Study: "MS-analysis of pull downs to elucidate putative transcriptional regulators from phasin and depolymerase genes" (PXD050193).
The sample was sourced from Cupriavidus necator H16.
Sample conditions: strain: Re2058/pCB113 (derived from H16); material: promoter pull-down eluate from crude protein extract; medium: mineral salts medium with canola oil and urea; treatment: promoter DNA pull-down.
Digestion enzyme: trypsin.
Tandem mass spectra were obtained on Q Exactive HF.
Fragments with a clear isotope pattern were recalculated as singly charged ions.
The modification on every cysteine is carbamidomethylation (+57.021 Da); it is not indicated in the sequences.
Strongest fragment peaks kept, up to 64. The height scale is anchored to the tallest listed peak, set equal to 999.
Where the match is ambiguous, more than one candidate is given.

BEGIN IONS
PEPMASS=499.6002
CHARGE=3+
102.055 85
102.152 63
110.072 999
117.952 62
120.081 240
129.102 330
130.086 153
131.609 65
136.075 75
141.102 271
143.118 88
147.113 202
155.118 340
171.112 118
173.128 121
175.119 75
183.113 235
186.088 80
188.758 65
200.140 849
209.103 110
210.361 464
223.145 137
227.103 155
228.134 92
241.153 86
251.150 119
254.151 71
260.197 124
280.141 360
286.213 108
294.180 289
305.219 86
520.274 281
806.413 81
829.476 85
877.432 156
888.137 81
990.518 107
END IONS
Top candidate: NIAAHLATANPEFK
Confidence: 0.99
Mods: none
Molecular formula: C67H105N19O20
Mass error: +0.3 ppm
Matched intensity: 62%
Bond coverage: 7 of 13
Species: Cupriavidus necator
Neutral mass: 1495.779 Da
Peaks accounted for:
y1	147.11
y2	294.18
y4	520.27
y7	806.41
y8	877.43
y9	990.52
b2	228.13
y1-H2O	129.10
y1-NH3	130.09
a2	200.14
internal AN	186.09
internal AH	209.10
internal PE	227.10
internal HL	251.15
internal AAH	280.14
Imm-E	102.06
Imm-H	110.07
Imm-F	120.08